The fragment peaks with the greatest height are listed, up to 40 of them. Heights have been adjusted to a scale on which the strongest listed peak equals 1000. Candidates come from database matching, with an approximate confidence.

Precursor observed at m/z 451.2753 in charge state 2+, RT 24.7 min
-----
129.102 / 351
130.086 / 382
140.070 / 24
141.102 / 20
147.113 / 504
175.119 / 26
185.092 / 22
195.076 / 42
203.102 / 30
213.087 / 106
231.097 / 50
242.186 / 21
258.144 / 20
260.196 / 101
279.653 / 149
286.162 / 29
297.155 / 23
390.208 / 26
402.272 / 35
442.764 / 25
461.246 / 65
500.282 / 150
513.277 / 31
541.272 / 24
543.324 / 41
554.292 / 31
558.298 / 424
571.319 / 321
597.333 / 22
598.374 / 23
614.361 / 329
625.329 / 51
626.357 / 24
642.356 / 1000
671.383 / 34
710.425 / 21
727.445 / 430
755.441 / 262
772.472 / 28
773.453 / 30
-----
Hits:
* RLTEAAIK | moderate, 80%
* RLTEAALK | very low, 15%
Measured neutral mass: 900.536 Da
Fragment assignments (best match):
-----
129.102 / 351 y1-H2O
130.086 / 382 y1-NH3
140.070 / 24 unassigned
141.102 / 20 unassigned
147.113 / 504 y1
175.119 / 26 unassigned
185.092 / 22 unassigned
195.076 / 42 unassigned
203.102 / 30 unassigned
213.087 / 106 unassigned
231.097 / 50 unassigned
242.186 / 21 y2-H2O
258.144 / 20 unassigned
260.196 / 101 y2
279.653 / 149 unassigned
286.162 / 29 b5++
297.155 / 23 unassigned
390.208 / 26 unassigned
402.272 / 35 y4
442.764 / 25 parent-NH3++
461.246 / 65 unassigned
500.282 / 150 b4
513.277 / 31 unassigned
541.272 / 24 unassigned
543.324 / 41 a5
554.292 / 31 b5-NH3
558.298 / 424 unassigned
571.319 / 321 b5
597.333 / 22 unassigned
598.374 / 23 unassigned
614.361 / 329 a6
625.329 / 51 b6-NH3
626.357 / 24 unassigned
642.356 / 1000 b6
671.383 / 34 unassigned
710.425 / 21 unassigned
727.445 / 430 a7
755.441 / 262 b7
772.472 / 28 unassigned
773.453 / 30 unassigned
-----
Apparently also in the isolation window: ETIPAQSR [z=2] - 175.12: y1 | 231.10: b2 | 390.21: y3 | 461.25: y4 | 558.30: y5 | 671.38: y6

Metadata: Species of origin: Marchantia polymorpha. The proteins had been digested by trypsin. Peptides were fragmented with HCD and the spectra were recorded on Orbitrap Exploris 480.